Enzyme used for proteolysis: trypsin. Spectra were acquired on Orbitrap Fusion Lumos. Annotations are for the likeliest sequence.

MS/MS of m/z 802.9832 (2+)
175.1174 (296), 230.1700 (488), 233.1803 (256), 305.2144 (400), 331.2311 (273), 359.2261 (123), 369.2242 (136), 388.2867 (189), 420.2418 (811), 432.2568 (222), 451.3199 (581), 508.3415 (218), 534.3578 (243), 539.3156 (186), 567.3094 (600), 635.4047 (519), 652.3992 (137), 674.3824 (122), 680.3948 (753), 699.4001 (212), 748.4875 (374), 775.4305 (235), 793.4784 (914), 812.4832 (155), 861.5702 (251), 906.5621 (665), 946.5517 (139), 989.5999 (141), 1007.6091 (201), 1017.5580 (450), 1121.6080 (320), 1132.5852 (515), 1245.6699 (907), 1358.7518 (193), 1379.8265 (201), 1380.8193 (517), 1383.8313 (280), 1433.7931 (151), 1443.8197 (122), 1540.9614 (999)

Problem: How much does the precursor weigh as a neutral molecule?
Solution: That works out to 1603.952 Da: (m/z − 1.00728) × 2.

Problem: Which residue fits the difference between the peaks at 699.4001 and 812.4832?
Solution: The gap comes to 113.0831. The residue that fits is leucine or isoleucine (L/I), residue mass 113.0841.

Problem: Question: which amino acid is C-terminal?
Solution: The residue is lysine (K).

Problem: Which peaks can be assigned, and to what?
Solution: 451.3199 = y1; 699.4001 = y3; 812.4832 = y4; 420.2418 = b1; 567.3094 = b2; 680.3948 = b3; 793.4784 = b4; 906.5621 = b5; 1007.6091 = b6; 534.3578 = y2-CH4SO; 635.4047 = y3-CH4SO; 748.4875 = y4-CH4SO; 861.5702 = y5-CH4SO; 989.5999 = b6-H2O; 539.3156 = a2; 652.3992 = a3; 305.2144 = intact tag

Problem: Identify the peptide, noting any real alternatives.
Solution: [+304.2071]-DFLLLTM[+15.9949]K[+304.2071] (almost certain)

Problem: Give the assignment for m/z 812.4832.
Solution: Peak m/z 812.4832 -> y4: the last 4 residues (LTMK), charge 1+.

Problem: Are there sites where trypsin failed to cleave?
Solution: Count: 0.

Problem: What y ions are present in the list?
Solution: y1, y3 and y4.

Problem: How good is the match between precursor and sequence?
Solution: The m/z should be 802.9825 in theory, so the error is +0.9 ppm.